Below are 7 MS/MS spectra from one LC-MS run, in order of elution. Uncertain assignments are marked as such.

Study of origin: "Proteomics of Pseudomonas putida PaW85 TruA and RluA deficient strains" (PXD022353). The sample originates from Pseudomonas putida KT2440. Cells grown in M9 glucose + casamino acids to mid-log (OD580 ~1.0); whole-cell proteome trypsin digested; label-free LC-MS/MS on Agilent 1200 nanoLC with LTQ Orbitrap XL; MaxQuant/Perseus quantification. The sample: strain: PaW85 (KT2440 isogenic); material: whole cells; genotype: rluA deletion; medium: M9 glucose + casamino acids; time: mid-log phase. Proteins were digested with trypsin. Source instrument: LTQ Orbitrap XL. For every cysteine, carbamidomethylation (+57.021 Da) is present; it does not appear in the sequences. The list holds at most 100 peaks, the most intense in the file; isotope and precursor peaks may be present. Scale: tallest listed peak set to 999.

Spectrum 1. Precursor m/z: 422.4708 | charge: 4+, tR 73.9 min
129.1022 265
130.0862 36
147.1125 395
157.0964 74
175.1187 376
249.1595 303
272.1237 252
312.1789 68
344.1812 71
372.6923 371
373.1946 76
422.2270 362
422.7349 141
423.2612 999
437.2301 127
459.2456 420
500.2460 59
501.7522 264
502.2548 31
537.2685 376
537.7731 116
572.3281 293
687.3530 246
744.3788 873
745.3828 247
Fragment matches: 175.1187 -> y(1) +R | 437.2301 -> y(8)(2+) | 501.7522 -> y(9)(2+) +E | 537.2685 -> y(10)(2+) +A | 500.2460 -> b(5) | 502.2548 -> y(9)(2+)+i | 537.7731 -> y(10)(2+)+i
Candidate peptides:
1) AKGNELAEGIRADADR at M+1 (confidence 0.90)
Mods: none
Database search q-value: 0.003

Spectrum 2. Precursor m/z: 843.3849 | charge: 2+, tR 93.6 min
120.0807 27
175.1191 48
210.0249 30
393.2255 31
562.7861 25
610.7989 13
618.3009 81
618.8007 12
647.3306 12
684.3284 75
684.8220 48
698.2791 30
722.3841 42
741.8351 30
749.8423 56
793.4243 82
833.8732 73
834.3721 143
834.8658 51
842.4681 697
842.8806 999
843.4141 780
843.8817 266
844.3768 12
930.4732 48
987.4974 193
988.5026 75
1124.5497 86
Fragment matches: 175.1191 -> y(1) +R | 393.2255 -> y(3) +AF | 722.3841 -> y(6) +SIE | 793.4243 -> y(7) +A | 930.4732 -> y(8) +H | 987.4974 -> y(9) +G | 1124.5497 -> y(10) +H | 562.7861 -> y(10)(2+) | 684.3284 -> y(12)(2+) +DQ | 749.8423 -> y(13)(2+) +M | 698.2791 -> b(5) | 618.3009 -> y(11)-NH3(2+) | 833.8732 -> p-H2O(2+) | 834.3721 -> p-NH3(2+) | 120.0807 -> immonium F | 618.8007 -> y(11)-NH3(2+)+i | 988.5026 -> y(9)+i
Candidate peptides:
1) WMDQHGHASIEAFR at M+1 (confidence 0.50)
2) WMDQHGHATVEAFR at M+1 (confidence 0.40)
Different peptides fit this precursor.

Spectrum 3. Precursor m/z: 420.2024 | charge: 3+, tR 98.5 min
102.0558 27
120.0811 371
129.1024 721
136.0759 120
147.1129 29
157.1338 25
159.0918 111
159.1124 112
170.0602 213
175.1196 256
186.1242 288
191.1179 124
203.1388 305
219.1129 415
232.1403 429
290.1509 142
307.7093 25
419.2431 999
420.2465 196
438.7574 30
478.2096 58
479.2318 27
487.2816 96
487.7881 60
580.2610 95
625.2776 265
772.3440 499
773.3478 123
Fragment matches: 175.1196 -> y(1) +R | 232.1403 -> y(2) +G | 478.2096 -> y(4) +MN(+0.98) | 625.2776 -> y(5) +F | 772.3440 -> y(6) +F | 479.2318 -> y(8)(2+) +GK | 580.2610 -> y(10)(2+) +SD | 159.1124 -> a(2) | 186.1242 -> int GK | 120.0811 -> immonium F | 773.3478 -> y(6)+i
Candidate peptides:
1) VSDGKFFMN(+0.98)GR (confidence 0.98)
Mods: deamidation on N9
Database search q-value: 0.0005

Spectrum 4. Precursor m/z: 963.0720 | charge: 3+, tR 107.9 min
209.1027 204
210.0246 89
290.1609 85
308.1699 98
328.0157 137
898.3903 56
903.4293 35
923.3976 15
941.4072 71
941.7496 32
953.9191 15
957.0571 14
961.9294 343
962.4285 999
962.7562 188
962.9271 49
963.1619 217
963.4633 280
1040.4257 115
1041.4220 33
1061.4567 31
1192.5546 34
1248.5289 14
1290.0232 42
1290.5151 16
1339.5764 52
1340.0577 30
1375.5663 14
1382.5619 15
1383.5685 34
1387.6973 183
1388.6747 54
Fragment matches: 898.3903 -> y(7) | 1061.4567 -> y(8) +Y | 923.3976 -> y(15)(2+) | 209.1027 -> b(2) +HA | 308.1699 -> b(3) +V | 1040.4257 -> b(8) | 1382.5619 -> b(11) +PMN | 290.1609 -> b(3)-H2O | 1041.4220 -> b(8)+i | 1383.5685 -> b(11)+i
Candidate peptides:
1) HAVWCQEEPMNQGAWYSSQHHM(+15.99)R at M+2 (confidence 0.75)
2) HAVWCQEEPMN(+0.98)QGAWYSSQHHM(+15.99)R at M+1 (confidence 0.10)
A deamidated peptide is hard to tell from a heavier isotope of the unmodified one.

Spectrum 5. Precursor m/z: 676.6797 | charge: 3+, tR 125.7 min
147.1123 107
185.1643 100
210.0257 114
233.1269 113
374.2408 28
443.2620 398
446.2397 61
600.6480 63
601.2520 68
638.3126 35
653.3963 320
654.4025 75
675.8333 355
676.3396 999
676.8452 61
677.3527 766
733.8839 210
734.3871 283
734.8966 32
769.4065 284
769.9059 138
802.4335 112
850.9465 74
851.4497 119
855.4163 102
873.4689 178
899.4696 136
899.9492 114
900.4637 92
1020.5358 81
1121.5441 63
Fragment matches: 147.1123 -> y(1) +K | 443.2620 -> y(4) +PAQ | 653.3963 -> y(6) +PL | 733.8839 -> y(13)(2+) | 769.4065 -> y(14)(2+) +A | 850.9465 -> y(15)(2+) +Y | 899.4696 -> y(16)(2+) +P | 654.4025 -> y(6)+i | 734.3871 -> y(13)(2+)+i | 769.9059 -> y(14)(2+)+i | 851.4497 -> y(15)(2+)+i
Candidate peptides:
1) GGNPYAPDRSNPFPLPAQK at M+2 (confidence 0.90)
Mods: none
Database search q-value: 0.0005

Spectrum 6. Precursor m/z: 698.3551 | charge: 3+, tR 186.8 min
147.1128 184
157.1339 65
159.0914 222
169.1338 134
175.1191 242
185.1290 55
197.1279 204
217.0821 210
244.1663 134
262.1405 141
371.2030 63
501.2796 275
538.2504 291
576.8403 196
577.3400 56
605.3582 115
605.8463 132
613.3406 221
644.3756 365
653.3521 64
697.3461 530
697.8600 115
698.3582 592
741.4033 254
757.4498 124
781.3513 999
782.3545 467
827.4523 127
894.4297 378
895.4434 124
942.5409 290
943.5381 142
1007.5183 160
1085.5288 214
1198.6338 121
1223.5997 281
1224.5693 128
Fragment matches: 147.1128 -> y(1) +K | 262.1405 -> y(2) +D | 538.2504 -> y(4) +FE | 781.3513 -> y(6) +GW | 894.4297 -> y(7) +L | 1007.5183 -> y(8) +L | 1223.5997 -> y(10) +SE | 613.3406 -> b(6) | 741.4033 -> b(7) +Q | 371.2030 -> b(7)(2+) | 1085.5288 -> b(10) +QSE | 1198.6338 -> b(11) +L | 217.0821 -> int SE | 159.0914 -> immonium W | 782.3545 -> y(6)+i
Candidate peptides:
1) LRGTANQQSELLGWFEDK at M+1 (confidence 0.99)
Mods: none
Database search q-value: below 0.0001

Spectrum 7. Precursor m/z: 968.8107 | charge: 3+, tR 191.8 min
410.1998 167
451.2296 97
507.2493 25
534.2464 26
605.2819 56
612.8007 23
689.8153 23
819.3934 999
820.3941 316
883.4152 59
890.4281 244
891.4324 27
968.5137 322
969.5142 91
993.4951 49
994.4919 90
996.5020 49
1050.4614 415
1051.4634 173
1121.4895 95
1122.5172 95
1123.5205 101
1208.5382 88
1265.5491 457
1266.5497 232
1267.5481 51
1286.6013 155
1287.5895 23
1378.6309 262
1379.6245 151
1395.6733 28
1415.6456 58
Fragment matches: nothing assigned
Candidate peptides: unassigned